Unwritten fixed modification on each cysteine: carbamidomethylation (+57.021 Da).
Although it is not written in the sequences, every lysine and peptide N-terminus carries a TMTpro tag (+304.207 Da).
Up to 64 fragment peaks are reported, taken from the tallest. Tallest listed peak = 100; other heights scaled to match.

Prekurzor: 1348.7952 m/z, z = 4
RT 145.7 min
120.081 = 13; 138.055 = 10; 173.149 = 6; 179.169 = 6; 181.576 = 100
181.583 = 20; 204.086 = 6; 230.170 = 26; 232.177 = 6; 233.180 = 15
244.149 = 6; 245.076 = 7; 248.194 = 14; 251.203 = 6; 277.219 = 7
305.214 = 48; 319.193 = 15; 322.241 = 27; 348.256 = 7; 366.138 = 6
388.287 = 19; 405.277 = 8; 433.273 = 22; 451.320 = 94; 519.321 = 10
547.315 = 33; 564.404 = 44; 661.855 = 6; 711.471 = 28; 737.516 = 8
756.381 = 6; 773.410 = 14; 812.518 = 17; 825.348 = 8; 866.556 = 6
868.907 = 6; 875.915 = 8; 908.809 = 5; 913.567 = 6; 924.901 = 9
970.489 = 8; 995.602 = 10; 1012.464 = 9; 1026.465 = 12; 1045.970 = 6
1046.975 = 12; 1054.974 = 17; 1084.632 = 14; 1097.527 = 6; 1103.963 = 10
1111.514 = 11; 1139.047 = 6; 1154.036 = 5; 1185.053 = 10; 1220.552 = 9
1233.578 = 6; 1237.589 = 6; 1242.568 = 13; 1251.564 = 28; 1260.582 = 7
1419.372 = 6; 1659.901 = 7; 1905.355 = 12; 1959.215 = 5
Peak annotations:
y1 +K 451.320
y2 +L 564.404
y3 +F 711.471
y4 +T 812.518
y5 +T 913.567
y7 +GN 1084.632
b1 +Q 433.273
b2 +N 547.315
b4 +PE 773.410
b4-NH3 756.381
b6-H3PO4 970.489
b17-H3PO4^2 1260.582
a1 405.277
a2 519.321
immonium F 120.081
cleaved tag 305.214
Proposed sequence: QNPEQS(ph)ADEDAEKNEEDS(ph)EGS(ph)S(ph)DEDEDEDGVGNTTFLK
Confidence: leaning, 80%
Other possibilities: -

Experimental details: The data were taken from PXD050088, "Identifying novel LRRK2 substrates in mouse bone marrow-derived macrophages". The sample was taken from Mus musculus. The sample: material: bone marrow-derived macrophages. Cleaved with trypsin. Run on Orbitrap Eclipse, fragmented with HCD.